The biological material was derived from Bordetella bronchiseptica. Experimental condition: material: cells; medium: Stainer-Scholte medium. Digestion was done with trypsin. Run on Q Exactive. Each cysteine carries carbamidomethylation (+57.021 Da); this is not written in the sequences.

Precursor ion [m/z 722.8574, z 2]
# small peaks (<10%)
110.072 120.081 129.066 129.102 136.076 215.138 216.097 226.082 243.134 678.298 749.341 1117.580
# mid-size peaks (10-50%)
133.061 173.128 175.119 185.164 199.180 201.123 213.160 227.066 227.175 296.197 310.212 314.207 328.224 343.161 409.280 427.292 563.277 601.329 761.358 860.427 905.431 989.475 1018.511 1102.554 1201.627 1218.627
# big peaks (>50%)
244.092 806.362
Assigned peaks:
| m/z | ion |
|---|---|
| 173.128 | internal LS-CO |
| 175.119 | y1 |
| 185.164 | internal VL-CO |
| 201.123 | internal LS |
| 213.160 | internal VL |
| 215.138 | internal LE-CO |
| 216.097 | a2 |
| 226.082 | b2-H2O |
| 227.066 | b2-NH3 |
| 243.134 | internal LE |
| 244.092 | b2 |
| 343.161 | b3 |
| 601.329 | y5 |
| 761.358 | y6 |
| 860.427 | y7 |
| 989.475 | y8 |
| 1102.554 | y9 |
| 1201.627 | y10 |
Match: DQVLEVCPELSR
Confidence: confident
Could also be: none found
PTMs: only the fixed ones
Calculated monoisotopic mass: 1443.7028 Da
Intensity explained: 50%
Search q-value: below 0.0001
From protein: Oxidative stress regulatory protein OxyR (oxyR, A0ABR4RJ85)
Residues: 202-213
Taxon: Bordetella bronchiseptica
Neutral mass: 1443.700 Da
Another precursor seems to contribute: ILTVLVGADSEATR, 2+, precursor 722.90. Ions: b2 227.175, b3 328.224, b4 427.292, y5 563.277, y7 749.341, y8 806.362, y9 905.431, y10 1018.511, y11 1117.580, y12 1218.627